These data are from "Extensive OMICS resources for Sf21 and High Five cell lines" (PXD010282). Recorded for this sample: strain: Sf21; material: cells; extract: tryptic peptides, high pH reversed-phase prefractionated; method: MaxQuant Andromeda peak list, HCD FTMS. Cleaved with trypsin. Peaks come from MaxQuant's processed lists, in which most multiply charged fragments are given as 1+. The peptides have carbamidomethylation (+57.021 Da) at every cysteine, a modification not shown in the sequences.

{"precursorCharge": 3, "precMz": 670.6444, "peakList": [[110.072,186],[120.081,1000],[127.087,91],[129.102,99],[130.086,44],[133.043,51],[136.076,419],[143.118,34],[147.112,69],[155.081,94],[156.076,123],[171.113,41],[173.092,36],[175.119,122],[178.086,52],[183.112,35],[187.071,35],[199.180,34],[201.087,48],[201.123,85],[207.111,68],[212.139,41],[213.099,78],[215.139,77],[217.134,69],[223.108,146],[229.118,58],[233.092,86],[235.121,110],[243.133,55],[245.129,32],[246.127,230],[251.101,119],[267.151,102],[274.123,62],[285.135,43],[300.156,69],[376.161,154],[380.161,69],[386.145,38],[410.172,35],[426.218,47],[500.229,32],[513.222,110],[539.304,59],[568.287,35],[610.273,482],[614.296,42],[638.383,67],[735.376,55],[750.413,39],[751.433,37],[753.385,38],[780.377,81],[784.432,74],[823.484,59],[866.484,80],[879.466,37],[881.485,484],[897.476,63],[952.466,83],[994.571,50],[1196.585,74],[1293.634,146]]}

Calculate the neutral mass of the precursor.
Applying (m/z − 1.00728) × 3 yields 2008.911 Da.

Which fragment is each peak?
ion	m/z
imm H	110.072
imm F	120.081
internal GP-CO	127.087
imm Y	136.076
internal GL-CO	143.118
internal GP	155.081
y1	156.076
internal GL	171.113
internal AT	173.092
y2	213.099
internal PF-CO	217.134
a2	223.108
b2-H2O	233.092
internal PF	245.129
b2	251.101
y3	376.161
b3-H2O	380.161
internal FFD	410.172
y4	513.222
y5	610.273
y7	780.377
y9	952.466
y11	1196.585
y12	1293.634

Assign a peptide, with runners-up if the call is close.
* YSFFDGPPFATGLPHYGH [99%]

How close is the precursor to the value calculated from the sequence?
We calculate m/z 670.6442, so the error is +0.3 ppm.